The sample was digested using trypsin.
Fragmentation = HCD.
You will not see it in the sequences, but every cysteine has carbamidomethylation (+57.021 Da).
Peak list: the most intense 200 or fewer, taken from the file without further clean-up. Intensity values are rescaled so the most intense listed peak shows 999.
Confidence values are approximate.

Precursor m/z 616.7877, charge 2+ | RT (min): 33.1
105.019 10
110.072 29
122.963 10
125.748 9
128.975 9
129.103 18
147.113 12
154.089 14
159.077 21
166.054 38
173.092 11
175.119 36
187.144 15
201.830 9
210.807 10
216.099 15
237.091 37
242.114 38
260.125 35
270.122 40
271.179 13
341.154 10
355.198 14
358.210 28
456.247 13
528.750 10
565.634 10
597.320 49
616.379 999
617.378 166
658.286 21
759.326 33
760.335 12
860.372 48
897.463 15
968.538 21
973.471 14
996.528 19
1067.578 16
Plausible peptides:
#1 TGTLTTSETAHN	99%
Mods: none; Molecular formula: C49H81N15O22; Theoretical neutral mass: 1231.5681 Da; Explained intensity: 18%; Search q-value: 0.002; Neutral mass: 1231.561 Da; Termini: one end was not made by the enzyme; Residues whose order the peaks leave open: T1-G2, S7-T9, H11-N12
What each peak is: 110.072 = immonium H; 159.077 = b2+; 173.092 = int. TA; 242.114 = b3-H2O+; 260.125 = b3+; 270.122 = y2+; 341.154 = y3+; 355.198 = b4-H2O+; 456.247 = b5-H2O+; 528.750 = y10-H2O++; 658.286 = y6+; 759.326 = y7+; 760.335 = y7+ M+1; 860.372 = y8+; 973.471 = y9+